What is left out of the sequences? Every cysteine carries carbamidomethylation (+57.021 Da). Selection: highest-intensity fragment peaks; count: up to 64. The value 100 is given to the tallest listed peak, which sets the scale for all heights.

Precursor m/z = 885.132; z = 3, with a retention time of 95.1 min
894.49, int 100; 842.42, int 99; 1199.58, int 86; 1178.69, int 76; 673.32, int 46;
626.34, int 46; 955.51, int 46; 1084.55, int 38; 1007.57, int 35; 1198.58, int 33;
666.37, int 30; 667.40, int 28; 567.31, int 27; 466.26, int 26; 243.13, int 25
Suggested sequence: RGNNIASELENFMGLIEVVTGYVK
Chance of being right: 0.90
Modified residues: none
Theoretical neutral mass: 2652.3581 Da
Intensity explained: 74%
Backbone bonds with an ion: 11 of 23
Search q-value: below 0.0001
Protein match: Insulin-like growth factor 1 receptor (Igf1r, Q60751)
Location: 367-390
Species: Mus musculus
Neutral mass: 2652.374 Da
Peaks accounted for:
mz,ion
243.13,internal EL
466.26,y4
567.31,y5
626.34,b6
666.37,y6
673.32,b12^2+
842.42,b8
894.49,y8
955.51,b9
1007.57,y9
1084.55,b10
1198.58,b11

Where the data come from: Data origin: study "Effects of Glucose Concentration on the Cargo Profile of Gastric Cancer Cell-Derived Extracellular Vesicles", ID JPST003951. The sample was prepared from Mus musculus. The study asks how glucose availability shapes the cargo of extracellular vesicles released by gastric cancer cells. GAN-KP mouse gastric cancer cells were cultured in normal glucose, high glucose or long-term high glucose (a model of chronic diabetes), and EVs from the conditioned media were profiled by proteomics and transcriptomics. EVs isolated from conditioned media of GAN-KP cells; proteins analysed by LC-MS/MS on a Q Exactive and searched against SwissProt Mus musculus. Recorded for this sample: strain: GAN-KP gastric cancer cells; material: extracellular vesicles from conditioned medium. Protease used: trypsin. The data come from Q Exactive.